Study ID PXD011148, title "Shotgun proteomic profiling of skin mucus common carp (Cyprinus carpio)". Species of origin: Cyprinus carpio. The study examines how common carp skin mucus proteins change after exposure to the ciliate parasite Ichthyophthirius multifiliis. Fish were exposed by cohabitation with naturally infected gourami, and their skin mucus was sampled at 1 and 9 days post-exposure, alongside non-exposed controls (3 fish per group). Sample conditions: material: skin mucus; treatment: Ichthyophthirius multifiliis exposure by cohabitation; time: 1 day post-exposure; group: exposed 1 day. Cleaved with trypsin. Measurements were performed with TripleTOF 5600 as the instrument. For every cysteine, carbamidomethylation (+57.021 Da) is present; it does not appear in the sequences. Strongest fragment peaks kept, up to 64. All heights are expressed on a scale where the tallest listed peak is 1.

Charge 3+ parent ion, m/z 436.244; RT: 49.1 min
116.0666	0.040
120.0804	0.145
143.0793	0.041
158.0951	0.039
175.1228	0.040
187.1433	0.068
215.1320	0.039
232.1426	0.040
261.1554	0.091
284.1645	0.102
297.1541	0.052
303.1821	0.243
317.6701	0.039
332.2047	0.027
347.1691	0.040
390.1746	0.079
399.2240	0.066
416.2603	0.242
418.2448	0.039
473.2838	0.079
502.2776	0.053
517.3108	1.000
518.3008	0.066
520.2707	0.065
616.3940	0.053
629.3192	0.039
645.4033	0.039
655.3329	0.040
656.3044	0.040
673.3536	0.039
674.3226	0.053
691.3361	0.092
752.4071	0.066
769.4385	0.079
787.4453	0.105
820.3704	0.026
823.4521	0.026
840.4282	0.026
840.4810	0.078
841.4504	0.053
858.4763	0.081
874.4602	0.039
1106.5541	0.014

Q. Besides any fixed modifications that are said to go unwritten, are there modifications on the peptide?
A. None to report.

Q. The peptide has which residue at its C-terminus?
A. R = arginine.

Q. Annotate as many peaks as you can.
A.
y2 +GR 232.1426
y3 +A 303.1821
y4 +L 416.2603
y5 +T 517.3108
y8 +NGV 787.4453
y9 +A 858.4763
b5 520.2707
b7 +NG 691.3361
y1-17 158.0951
y8-18 769.4385
y9-18 840.4810
y9-17 841.4504
b3-18 284.1645
b7-17 674.3226
internal-FANG 390.1746
imm(F) 120.0804

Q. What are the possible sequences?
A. STLFANGVTLAGR
Reliability: firm, 99%

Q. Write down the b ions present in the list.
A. b5 and b7.